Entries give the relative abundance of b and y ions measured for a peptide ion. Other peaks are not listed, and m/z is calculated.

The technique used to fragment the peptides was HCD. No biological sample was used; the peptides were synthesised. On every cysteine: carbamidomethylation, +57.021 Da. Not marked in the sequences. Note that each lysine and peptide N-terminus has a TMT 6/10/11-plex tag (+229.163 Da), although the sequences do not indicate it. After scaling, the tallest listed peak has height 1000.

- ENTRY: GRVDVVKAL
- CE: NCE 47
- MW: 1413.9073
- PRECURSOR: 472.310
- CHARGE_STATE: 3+
[132.102,100][y1]  [203.139,30][y2]  [222.150,280][b2++]  [271.684,30][b3++]  [287.192,80][b1]  [329.198,1000][b4++]
[378.732,60][b5++]  [437.284,30][y6++]  [443.293,40][b2]  [542.361,30][b3]  [560.397,150][y3]  [657.388,240][b4]
[659.465,50][y4]  [756.457,70][b5]  [758.534,20][y5]  [855.525,60][b6]  [873.561,90][y6]

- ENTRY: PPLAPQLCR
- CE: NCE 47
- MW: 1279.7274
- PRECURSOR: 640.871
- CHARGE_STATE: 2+
[175.119,790][y1]  [327.223,160][b1]  [335.150,200][y2]  [424.276,90][b2]  [448.234,110][y3]  [537.360,670][b3]
[576.292,30][y4]  [608.397,1000][b4]  [673.345,430][y5]  [744.382,140][y6]  [833.508,140][b6]  [857.466,70][y7]
[954.519,330][y8]

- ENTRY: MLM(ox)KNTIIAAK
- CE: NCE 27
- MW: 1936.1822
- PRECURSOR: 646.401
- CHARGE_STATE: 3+
[361.211,140][b1]  [376.276,180][y1]  [447.313,270][y2]  [474.295,40][b2]  [489.798,70][b4++]  [518.350,460][y3]
[546.819,150][b5++]  [597.343,400][b6++]  [631.434,660][y4]  [653.885,1000][b7++]  [658.937,110][y8++]  [710.427,500][b8++]
[732.455,60][y9++]  [744.518,140][y5]  [745.946,190][b9++]  [781.464,30][b10++]  [788.997,80][y10++]  [845.566,50][y6]

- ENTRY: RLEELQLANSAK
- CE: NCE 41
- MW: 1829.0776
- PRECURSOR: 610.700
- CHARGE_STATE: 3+
[193.639,30][b1++]  [314.703,150][b3++]  [376.276,430][y1]  [379.224,450][b4++]  [386.271,50][b1]  [435.766,200][b5++]
[447.313,290][y2]  [499.795,1000][b6++]  [534.345,370][y3]  [556.337,170][b7++]  [591.856,80][b8++]  [628.398,70][b3]
[648.388,360][y4]  [648.877,50][b9++]  [692.393,10][b10++]  [719.425,280][y5]  [757.441,250][b4]  [832.509,90][y6]
[870.525,200][b5]  [998.583,280][b6]  [1111.667,30][b7]  [1182.704,20][b8]  [1296.747,10][b9]

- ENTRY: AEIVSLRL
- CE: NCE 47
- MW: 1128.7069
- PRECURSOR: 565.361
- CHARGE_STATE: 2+
[132.102,30][y1]  [288.203,150][y2]  [301.207,240][b1]  [401.287,50][y3]  [430.250,1000][b2]  [488.319,40][y4]
[499.813,40][b7++]  [543.334,780][b3]  [587.388,160][y5]  [642.402,350][b4]  [700.472,70][y6]  [729.434,240][b5]
[829.514,30][y7]

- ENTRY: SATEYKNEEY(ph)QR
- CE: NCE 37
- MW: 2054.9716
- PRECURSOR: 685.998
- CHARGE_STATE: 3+
[175.119,1000][y1]  [303.178,150][y2]  [317.202,350][b1]  [388.239,300][b2]  [489.287,260][b3]  [546.207,400][y3]
[569.829,430][b6++]  [618.330,570][b4]  [626.851,370][b7++]  [638.300,70][y7++]  [675.250,250][y4]  [691.372,480][b8++]
[719.832,230][y8++]  [755.893,630][b9++]  [781.393,160][b5]  [804.292,40][y5]  [834.877,100][y10++]  [870.396,100][y11++]
[877.408,190][b10++]  [918.335,160][y6]  [941.437,660][b11++]

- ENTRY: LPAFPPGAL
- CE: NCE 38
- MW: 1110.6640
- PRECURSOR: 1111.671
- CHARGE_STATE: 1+
[132.102,20][y1]  [203.139,20][y2]  [260.160,20][y3]  [343.254,860][b1]  [357.213,390][y4]  [440.307,170][b2]
[454.266,1000][y5]  [511.344,580][b3]  [601.334,20][y6]  [658.413,290][b4]  [755.465,10][b5]  [769.424,10][y8]

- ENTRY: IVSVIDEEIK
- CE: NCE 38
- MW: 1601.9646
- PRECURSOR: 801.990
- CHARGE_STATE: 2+
[343.254,1000][b1]  [376.276,700][y1]  [442.323,510][b2]  [489.360,350][y2]  [529.355,530][b3]  [618.402,190][y3]
[628.423,340][b4]  [741.507,170][b5]  [747.445,360][y4]  [856.534,310][b6]  [862.472,210][y5]  [975.556,190][y6]
[985.577,130][b7]  [1074.624,60][y7]  [1114.619,170][b8]  [1161.656,160][y8]  [1227.703,60][b9]  [1260.725,170][y9]

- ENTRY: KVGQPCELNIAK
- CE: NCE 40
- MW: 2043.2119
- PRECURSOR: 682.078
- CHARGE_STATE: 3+
[294.218,140][b1++]  [343.752,100][b2++]  [372.263,300][b3++]  [376.276,550][y1]  [436.292,720][b4++]  [447.313,1000][y2]
[484.818,70][b5++]  [560.397,360][y3]  [564.834,420][b6++]  [587.329,20][y8++]  [587.428,330][b1]  [629.355,750][b7++]
[674.440,470][y4]  [685.897,190][b8++]  [686.497,100][b2]  [742.918,300][b9++]  [743.518,160][b3]  [787.524,230][y5]
[871.577,490][b4]  [916.567,110][y6]  [1076.597,80][y7]  [1128.660,30][b6]  [1173.650,180][y8]  [1257.703,70][b7]
[1358.730,30][y10]  [1370.787,20][b8]  [1457.798,30][y11]  [1484.830,20][b9]

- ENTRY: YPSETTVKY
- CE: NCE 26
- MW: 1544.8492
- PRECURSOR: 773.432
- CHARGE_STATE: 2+
[393.234,1000][b1]  [490.286,20][b2]  [539.339,150][y2]  [577.318,80][b3]  [638.407,60][y3]  [682.895,340][b8++]
[706.361,80][b4]  [739.455,50][y4]  [807.409,30][b5]  [840.503,90][y5]  [908.456,30][b6]  [969.545,20][y6]
[1007.525,50][b7]  [1056.578,40][y7]  [1153.630,780][y8]

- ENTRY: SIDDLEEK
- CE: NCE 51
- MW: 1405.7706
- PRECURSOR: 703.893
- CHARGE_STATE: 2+
[317.202,930][b1]  [376.276,290][y1]  [430.286,120][b2]  [505.318,130][y2]  [545.313,480][b3]  [634.361,50][y3]
[660.340,1000][b4]  [747.445,30][y4]  [773.424,60][b5]  [862.472,20][y5]  [902.467,30][b6]